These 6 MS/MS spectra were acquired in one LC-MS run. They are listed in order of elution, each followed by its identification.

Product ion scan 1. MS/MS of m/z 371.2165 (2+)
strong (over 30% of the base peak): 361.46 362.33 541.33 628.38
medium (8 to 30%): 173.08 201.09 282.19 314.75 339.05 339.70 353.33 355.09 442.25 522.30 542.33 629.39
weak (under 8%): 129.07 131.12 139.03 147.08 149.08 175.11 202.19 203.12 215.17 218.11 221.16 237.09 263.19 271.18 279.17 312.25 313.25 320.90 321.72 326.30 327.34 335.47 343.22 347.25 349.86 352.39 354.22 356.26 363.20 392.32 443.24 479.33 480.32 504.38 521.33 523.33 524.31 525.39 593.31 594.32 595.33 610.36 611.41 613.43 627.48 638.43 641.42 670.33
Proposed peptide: ISVSHAK (prob. 99%)
Formula: C32H56N10O10
Monoisotopic mass: 740.4181 Da
Explained intensity: 62%
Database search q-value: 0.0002
Interpreted peaks: 541.33 y5+, 628.38 y6+, 362.33 prec-H2O++, 201.09 b2+, 442.25 y4+, 355.09 y3+, 173.08 a2+, 314.75 y6++, 629.39 y6+ isotope, 542.33 y5+ isotope, 282.19 b3-H2O+, 218.11 y2+, 595.33 b6+, 610.36 y6-H2O+, 443.24 y4+ isotope, 129.07 y1-H2O+, 147.08 y1+, 356.26 y3+ isotope

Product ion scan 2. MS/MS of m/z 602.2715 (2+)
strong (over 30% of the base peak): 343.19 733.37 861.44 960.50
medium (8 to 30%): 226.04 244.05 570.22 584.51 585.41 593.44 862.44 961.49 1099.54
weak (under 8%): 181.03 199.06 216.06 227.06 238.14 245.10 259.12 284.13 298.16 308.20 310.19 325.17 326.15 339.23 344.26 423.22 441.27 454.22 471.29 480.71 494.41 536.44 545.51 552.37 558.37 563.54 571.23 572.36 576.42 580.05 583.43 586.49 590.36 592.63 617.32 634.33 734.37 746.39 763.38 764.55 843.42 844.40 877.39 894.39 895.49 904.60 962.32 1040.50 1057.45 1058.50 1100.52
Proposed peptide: NEVQYEMYK (prob. 99%)
Formula: C53H78N12O18S
Monoisotopic mass: 1202.5278 Da
Explained intensity: 80%
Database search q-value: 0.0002
Interpreted peaks: 960.50 y7+, 861.44 y6+, 733.37 y5+, 343.19 b3+, 244.05 b2+, 961.49 y7+ isotope, 593.44 prec-H2O++, 862.44 y6+ isotope, 570.22 y4+, 226.04 b2-H2O+, 441.27 y3+, 734.37 y5+ isotope, 216.06 a2+, 310.19 y2+, 1057.45 b8+, 471.29 b4+, 634.33 b5+, 326.15 b3-NH3+, 763.38 b6+, 844.40 y6-NH3+, 894.39 b7+, 571.23 y4+ isotope, 843.42 y6-H2O+, 1040.50 b8-NH3+, 746.39 b6-NH3+, 454.22 b4-NH3+, 877.39 b7-NH3+, 325.17 b3-H2O+, 764.55 b6+ isotope, 1058.50 b8+ isotope, 895.49 b7+ isotope, 617.32 b5-NH3+

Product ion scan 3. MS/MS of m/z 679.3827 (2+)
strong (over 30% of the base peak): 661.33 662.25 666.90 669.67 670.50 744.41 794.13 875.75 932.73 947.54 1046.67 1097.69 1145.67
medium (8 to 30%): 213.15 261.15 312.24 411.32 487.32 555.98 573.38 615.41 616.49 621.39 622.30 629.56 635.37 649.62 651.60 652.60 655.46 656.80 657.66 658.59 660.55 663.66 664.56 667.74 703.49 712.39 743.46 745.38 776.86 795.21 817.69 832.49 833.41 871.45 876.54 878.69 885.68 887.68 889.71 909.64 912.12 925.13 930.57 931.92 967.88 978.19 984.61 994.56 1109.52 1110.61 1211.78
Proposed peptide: VLVVDESELLNK (prob. 99%)
Formula: C60H104N14O21
Monoisotopic mass: 1356.7500 Da
Explained intensity: 39%
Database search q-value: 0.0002
Interpreted peaks: 1046.67 y9+, 670.50 prec-H2O++, 947.54 y8+, 1145.67 y10+, 1097.69 b10+, 832.49 y7+, 984.61 b9+, 573.38 y10++, 703.49 y6+, 312.24 b3+, 213.15 b2+, 616.49 y5+, 655.46 b6+, 487.32 y4+, 871.45 b8+, 411.32 b4+, 1211.78 b11+, 261.15 y2+

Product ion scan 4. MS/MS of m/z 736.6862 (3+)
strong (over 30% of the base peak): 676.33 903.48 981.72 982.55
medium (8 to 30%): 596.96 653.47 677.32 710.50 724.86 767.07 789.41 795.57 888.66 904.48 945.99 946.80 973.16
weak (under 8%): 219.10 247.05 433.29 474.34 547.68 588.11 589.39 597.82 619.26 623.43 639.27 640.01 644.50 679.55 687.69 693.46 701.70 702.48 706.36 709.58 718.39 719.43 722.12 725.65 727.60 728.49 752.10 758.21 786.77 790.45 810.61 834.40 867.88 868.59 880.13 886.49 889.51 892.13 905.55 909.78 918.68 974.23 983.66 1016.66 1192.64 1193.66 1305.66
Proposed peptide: FVADWSKENDINLSDTEPK (prob. 99%)
Formula: C97H146N24O35
Monoisotopic mass: 2207.0382 Da
Explained intensity: 67%
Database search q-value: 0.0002
Interpreted peaks: 981.72 y17++, 903.48 y8+, 676.33 y6+, 596.96 b10++, 888.66 y15++, 904.48 y8+ isotope, 789.41 y7+, 767.07 b13++, 795.57 y14++, 653.47 b11++, 710.50 b12++, 945.99 y16++, 677.32 y6+ isotope, 589.39 y5+, 1192.64 b10+, 619.26 b5+, 1193.66 b10+ isotope, 790.45 y7+ isotope, 433.29 b4+, 918.68 b16++, 810.61 b14++, 886.49 y8-NH3+, 474.34 y4+, 623.43 y11++, 219.10 a2+, 1305.66 b11+, 706.36 b6+, 867.88 b15++, 752.10 y13++, 834.40 b7+, 1016.66 y9+

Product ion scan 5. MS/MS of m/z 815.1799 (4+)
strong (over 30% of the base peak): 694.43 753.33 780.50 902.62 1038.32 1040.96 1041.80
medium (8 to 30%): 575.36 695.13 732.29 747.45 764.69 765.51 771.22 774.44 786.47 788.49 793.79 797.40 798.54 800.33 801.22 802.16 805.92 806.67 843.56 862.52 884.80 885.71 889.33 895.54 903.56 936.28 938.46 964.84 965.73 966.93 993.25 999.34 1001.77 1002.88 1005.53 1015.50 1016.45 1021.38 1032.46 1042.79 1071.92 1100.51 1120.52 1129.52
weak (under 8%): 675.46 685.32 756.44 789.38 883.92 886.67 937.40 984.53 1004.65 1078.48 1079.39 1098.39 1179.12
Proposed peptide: EQVIIENKKENEVMSVGLDTVNNVESLVK (prob. 99%)
Formula: C139H237N37O50S
Monoisotopic mass: 3256.6861 Da
Explained intensity: 17%
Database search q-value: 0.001
Interpreted peaks: 694.43 y13++ or b6-H2O+, 902.62 y8+ or y17++, 753.33 b20+++, 1021.38 b18++, 575.36 y5+, 788.49 y7+, 1078.48 b19++, 984.53 y9-NH3+, 789.38 y7+ isotope

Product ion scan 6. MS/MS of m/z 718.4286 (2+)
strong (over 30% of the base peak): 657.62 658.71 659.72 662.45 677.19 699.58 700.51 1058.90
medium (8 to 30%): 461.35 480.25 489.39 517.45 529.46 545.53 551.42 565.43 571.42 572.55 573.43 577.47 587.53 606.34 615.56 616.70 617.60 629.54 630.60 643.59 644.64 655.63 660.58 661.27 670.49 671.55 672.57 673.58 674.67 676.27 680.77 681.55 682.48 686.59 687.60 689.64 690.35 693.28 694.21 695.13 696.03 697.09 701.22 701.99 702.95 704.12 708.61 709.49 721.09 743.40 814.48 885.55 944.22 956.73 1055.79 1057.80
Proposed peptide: (-17.03)-QVGIVAAAGIIAIEK (prob. 90%)
Formula: C66H114N16O19
Monoisotopic mass: 1434.8446 Da
Explained intensity: 11%
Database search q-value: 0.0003
Interpreted peaks: 956.73 y10+, 693.28 b8+, 709.49 prec-H2O++, 885.55 y9+, 814.48 y8+, 743.40 y7+, 1055.79 y11+, 686.59 y6+, 480.25 b5+, 551.42 b6+

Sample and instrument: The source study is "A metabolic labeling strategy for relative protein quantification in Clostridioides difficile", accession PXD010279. The sample originates from Clostridioides difficile 630. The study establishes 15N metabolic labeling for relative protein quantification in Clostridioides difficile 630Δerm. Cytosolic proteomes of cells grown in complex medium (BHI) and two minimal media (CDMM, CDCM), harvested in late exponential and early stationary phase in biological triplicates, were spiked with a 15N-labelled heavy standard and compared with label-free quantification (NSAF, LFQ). Recorded for this sample: strain: 630Δerm; material: cells; extract: cytosolic protein fraction; medium: brain heart infusion (BHI) complex medium; time: late exponential phase; internal standard: 15N-labelled cells grown on 15N-CDCM. Protease for the digest: trypsin. Acquisition details: instrument LTQ Orbitrap Velos, fragmentation CID. Fragment m/z values are accurate only to about 0.5.